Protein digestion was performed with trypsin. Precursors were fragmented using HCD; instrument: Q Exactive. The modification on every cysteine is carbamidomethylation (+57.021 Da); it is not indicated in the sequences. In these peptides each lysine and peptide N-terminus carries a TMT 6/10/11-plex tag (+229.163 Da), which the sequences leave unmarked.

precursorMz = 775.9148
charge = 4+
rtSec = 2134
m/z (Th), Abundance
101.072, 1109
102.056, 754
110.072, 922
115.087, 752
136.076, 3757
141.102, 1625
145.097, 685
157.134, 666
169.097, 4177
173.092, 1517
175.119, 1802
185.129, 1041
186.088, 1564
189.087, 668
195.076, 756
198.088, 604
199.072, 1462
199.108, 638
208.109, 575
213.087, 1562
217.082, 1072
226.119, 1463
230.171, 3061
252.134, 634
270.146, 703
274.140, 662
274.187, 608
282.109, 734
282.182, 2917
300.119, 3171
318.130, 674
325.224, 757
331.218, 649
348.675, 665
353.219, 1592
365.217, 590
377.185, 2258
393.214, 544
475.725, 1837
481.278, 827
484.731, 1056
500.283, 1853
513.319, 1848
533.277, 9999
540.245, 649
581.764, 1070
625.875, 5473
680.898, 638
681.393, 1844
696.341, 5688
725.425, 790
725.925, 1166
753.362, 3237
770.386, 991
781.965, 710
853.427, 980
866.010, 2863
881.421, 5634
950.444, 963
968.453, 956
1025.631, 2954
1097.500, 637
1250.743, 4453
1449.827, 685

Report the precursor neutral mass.
By the relation M = (m/z − 1.00728) × 4, M is 3099.630 Da.

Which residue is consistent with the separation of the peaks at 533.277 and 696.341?
The gap comes to 163.064. The residue that fits is tyrosine (Y), residue mass 163.063.

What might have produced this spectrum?
  TSDYGQSETATPALAQPQPAKPVER (confidence 0.99)

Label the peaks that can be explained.
- immonium Q, 101.072
- immonium E, 102.056
- immonium Y, 136.076
- int(PA-CO), 141.102
- int(TA-CO), 145.097
- int(AL-CO), 157.134
- int(PA), 169.097
- int(TA), 173.092
- y1+, 175.119
- int(AL), 185.129
- int(GQ), 186.088
- int(SE-CO), 189.087
- int(SE-H2O), 199.072
- int(TP), 199.108
- int(SE), 217.082
- int(QP), 226.119
- cleaved tag, 230.171
- int(ATP-H2O), 252.134
- int(ATP), 270.146
- int(TAT), 274.140
- int(PAL), 282.182
- int(SET-H2O), 300.119
- int(SET), 318.130
- b1+, 331.218
- int(PALA), 353.219
- int(PALAQ), 481.278
- y4+, 500.283
- y7++, 513.319
- b3+, 533.277
- y9++, 625.875
- y10-H2O++, 680.898
- y10-NH3++, 681.393
- b4+, 696.341
- y11++, 725.425
- y11++ isotope, 725.925
- b5+, 753.362
- y12++, 781.965
- a6+, 853.427
- y14++, 866.010
- b6+, 881.421
- b7-H2O+, 950.444
- b7+, 968.453
- y7+, 1025.631
- b8+, 1097.500
- y9+, 1250.743
- y11+, 1449.827

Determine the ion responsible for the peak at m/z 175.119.
Identity of m/z 175.119: y1+ - the last residue (R), charge 1+.